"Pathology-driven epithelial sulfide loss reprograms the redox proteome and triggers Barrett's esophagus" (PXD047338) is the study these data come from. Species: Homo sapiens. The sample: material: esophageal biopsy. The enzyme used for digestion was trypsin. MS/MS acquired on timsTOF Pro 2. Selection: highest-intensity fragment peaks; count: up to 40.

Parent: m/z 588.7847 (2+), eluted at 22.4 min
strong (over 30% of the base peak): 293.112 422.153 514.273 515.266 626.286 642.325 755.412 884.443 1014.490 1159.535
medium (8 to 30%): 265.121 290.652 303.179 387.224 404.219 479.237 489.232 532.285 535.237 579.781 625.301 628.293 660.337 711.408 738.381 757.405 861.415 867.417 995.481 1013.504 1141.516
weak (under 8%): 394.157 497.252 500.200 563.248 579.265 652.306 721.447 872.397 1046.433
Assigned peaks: no assignments
Best match: unidentified
Measured neutral mass: 1175.555 Da